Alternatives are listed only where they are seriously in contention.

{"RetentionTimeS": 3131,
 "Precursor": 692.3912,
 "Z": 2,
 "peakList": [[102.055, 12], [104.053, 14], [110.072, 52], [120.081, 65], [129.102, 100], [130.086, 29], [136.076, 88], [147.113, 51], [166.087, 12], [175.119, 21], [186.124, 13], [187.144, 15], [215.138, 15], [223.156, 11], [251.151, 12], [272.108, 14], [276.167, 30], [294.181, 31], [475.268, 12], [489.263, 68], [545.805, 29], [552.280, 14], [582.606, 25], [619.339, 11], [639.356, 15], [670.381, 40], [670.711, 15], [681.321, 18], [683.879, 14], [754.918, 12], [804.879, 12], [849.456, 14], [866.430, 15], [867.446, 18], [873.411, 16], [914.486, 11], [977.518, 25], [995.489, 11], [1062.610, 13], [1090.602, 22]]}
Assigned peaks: 147.113 y1 +K; 294.181 y2 +F; 251.151 b2 +HI; 849.456 b7; 977.518 b8 +Q; 489.263 b8++; 1090.602 b9 +L; 545.805 b9++; 619.339 b10++ +F; 129.102 y1-H2O; 130.086 y1-NH3; 223.156 a2; 1062.610 a9; 683.879 parent-NH3++; 102.055 imm(E); 110.072 imm(H); 120.081 imm(F)
Putative peptide: HIRELAEQLFK
Assignment confidence: 98%
Theoretical neutral mass: 1382.7670 Da; Intensity explained: 55%; Backbone bonds with an ion: 5 of 10; Organism: Mus musculus

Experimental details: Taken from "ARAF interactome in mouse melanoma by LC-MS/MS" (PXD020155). Species: Mus musculus. NP40 lysis; anti-ARAF immunoprecipitation with protein-A magnetic beads; on-bead trypsin/LysC digestion; C18 StageTip desalting; nanoLC on a 50 cm C18 column; Q Exactive HF-X, data-dependent top-20 HCD, label-free. Conditions of this sample: strain: NRAS-mutated mouse melanoma cells; material: cultured melanoma cells; medium: HAM F-12 with 10% fetal bovine serum; extract: anti-ARAF immunoprecipitation, on-bead tryptic digest. Proteins were cut into peptides with trypsin. Fragmentation was carried out by HCD, with Q Exactive HF-X as the instrument.